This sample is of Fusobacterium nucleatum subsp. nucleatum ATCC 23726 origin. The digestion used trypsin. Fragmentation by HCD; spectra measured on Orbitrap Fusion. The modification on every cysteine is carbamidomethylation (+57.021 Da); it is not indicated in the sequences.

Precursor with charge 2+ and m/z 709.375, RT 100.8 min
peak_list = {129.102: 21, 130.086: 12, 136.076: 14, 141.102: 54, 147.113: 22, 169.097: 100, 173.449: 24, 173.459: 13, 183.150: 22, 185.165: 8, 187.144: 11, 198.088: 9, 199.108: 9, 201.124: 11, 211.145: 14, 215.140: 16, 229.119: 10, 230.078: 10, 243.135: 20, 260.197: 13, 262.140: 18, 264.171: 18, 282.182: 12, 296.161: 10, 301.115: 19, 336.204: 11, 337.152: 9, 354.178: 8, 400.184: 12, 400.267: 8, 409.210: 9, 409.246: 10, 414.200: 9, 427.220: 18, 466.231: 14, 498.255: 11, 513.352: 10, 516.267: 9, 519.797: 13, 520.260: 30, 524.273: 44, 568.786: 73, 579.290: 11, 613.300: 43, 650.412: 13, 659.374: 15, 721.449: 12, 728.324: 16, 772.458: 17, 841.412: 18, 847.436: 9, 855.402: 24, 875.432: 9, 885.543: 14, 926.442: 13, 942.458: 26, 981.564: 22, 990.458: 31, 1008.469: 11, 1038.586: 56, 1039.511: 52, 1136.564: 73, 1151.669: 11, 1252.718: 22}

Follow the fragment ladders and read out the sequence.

The precursor at m/z 709.375 with charge 2+ has a neutral mass of 1416.735 Da.

The y ions, taken from the C-terminus, build up from water plus a proton (19.018):
y1 147.113: +128.095 = K
y2 262.140: +115.027 = D
y3 409.210: +147.070 = F
y4 466.231: +57.021 = G
y5 613.300: +147.069 = F
y6 728.324: +115.024 = D
y7 841.412: +113.088 = L/I
y8 942.458: +101.046 = T
y9 1039.511: +97.053 = P
y10 1136.564: +97.053 = P
MH+ minus the last y ion: 281.18 = a gap, left open

b series from the N-terminal end, starting value H+ (1.007):
b2 169.097: +168.090 = a gap consistent with A + P
b3 282.182: +113.085 = L/I

That gives [168.090 Da]LPPTLDFGFDK; these steps do not settle the rest. Leu and Ile weigh the same, so both are written L.

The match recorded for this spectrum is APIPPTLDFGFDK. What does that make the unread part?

168.090 Da is AP, whose residues add up to 168.090.
The whole peptide comes to 1416.729 Da, against 1416.735 measured.

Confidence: high, 99%
Peak identities:
129.102	y1-H2O
130.086	y1-NH3
141.102	a2
147.113	y1
169.097	b2
183.150	internal PI-CO
187.144	internal TL-CO
199.108	internal PT
201.124	internal LD-CO
211.145	internal PI
215.140	internal TL
229.119	internal LD
262.140	y2
264.171	b3-H2O
282.182	b3
296.161	internal PPT
409.210	y3
409.246	internal IPPT
427.220	internal PTLD
466.231	y4
520.260	y9++
524.273	internal PPTLD
568.786	y10++
613.300	y5
728.324	y6
841.412	y7
942.458	y8
1039.511	y9
1136.564	y10